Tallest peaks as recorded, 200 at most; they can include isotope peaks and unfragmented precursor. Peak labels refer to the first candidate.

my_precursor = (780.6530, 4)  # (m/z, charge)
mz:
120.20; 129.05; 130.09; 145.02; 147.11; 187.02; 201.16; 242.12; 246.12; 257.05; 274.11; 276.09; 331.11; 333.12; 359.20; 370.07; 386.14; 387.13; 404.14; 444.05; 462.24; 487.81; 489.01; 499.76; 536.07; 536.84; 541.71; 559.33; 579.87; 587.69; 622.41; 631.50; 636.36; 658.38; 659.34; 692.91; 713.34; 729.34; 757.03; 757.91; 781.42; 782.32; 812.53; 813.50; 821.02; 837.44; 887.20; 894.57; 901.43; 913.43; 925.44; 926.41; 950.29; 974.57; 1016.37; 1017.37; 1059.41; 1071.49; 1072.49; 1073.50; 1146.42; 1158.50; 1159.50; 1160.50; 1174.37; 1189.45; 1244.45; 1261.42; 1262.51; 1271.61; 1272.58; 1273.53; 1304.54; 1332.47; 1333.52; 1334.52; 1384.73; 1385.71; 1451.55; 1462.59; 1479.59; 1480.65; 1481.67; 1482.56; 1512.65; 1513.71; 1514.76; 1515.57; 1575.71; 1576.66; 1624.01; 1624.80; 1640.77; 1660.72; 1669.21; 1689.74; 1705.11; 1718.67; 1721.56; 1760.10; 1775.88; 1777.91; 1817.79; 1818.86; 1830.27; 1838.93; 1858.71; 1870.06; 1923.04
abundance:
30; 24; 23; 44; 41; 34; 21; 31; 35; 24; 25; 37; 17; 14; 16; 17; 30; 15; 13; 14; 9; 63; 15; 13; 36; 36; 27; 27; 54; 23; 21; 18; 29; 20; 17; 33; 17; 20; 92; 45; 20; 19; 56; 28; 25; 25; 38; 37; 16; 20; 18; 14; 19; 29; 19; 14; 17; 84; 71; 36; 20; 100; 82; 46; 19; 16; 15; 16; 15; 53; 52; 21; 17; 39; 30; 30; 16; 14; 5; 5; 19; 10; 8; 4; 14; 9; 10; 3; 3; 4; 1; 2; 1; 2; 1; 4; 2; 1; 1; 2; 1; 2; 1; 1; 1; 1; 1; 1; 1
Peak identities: none
Match: unassigned

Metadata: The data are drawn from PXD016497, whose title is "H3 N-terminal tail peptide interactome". In terms of species, the sample is from Xenopus laevis. Experimental condition: material: egg extract; extract: biotinylated H3.3 N-terminal tail peptide pull-down, streptavidin beads. Proteins were cut into peptides with trypsin. MS instrument: Orbitrap Fusion | fragmentation: HCD. Expect fragment mass errors of up to 0.5 m/z.